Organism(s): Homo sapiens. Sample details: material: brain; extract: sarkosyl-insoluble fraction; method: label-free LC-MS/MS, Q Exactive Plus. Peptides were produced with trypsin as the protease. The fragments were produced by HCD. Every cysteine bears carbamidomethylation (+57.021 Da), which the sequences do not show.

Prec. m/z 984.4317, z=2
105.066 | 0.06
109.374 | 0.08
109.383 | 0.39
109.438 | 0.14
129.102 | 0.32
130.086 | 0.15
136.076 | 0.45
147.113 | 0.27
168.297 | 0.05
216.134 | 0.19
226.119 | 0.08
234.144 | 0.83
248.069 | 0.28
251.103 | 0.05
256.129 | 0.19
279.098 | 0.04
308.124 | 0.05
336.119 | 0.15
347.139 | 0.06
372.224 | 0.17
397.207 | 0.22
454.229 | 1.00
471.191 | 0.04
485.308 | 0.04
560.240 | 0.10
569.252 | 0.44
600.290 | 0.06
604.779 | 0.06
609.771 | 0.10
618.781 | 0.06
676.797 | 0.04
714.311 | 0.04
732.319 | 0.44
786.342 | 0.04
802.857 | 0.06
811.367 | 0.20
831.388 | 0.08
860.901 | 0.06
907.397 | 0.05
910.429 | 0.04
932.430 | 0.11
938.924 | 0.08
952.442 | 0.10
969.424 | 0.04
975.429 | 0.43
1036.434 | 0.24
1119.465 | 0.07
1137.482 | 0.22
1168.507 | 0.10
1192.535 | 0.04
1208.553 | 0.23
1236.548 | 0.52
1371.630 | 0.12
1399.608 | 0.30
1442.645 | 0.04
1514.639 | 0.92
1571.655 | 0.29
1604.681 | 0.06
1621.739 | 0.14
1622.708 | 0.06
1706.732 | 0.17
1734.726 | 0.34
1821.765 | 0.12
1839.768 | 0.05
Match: SCVPRCFETVYDGYSK
P(correct): 0.99
Alternative assignments: none
Modified residues: only the fixed ones
Molecular formula: C85H126N22O28S2
Intensity explained: 83%
Bond coverage: 13 of 15
Source protein: Ly-6/neurotoxin-like protein 1 (LYNX1, P0DP58)
Residues: 63-78
Protein's organism: Homo sapiens
Order not shown by the fragments: S1-C2, P4-R5
Peaks accounted for: y1 at 147.113, y2 at 234.144, y3 at 397.207, y4 at 454.229, y5 at 569.252, y6 at 732.319, y7 at 831.388, y8 at 932.430, y10 at 1208.553, y10^2 at 604.779, y13 at 1621.739, y13^2 at 811.367, y14^2 at 860.901, b2 at 248.069, b3 at 347.139, b5 at 600.290, b7 at 907.397, b8 at 1036.434, b9 at 1137.482, b10 at 1236.548, b10^2 at 618.781, b11 at 1399.608, b12 at 1514.639, b13 at 1571.655, b13^2 at 786.342, b14 at 1734.726, b15 at 1821.765, y1-H2O at 129.102, y1-NH3 at 130.086, y2-H2O at 216.134, y6-H2O at 714.311, y13-NH3^2 at 802.857, b9-H2O at 1119.465, b9-H2O^2 at 560.240, b10-H2O^2 at 609.771, a14 at 1706.732, precursor-H2O^2 at 975.429, internal YS at 251.103, internal YD at 279.098, internal GYS at 308.124, internal YDG at 336.119, imm Y at 136.076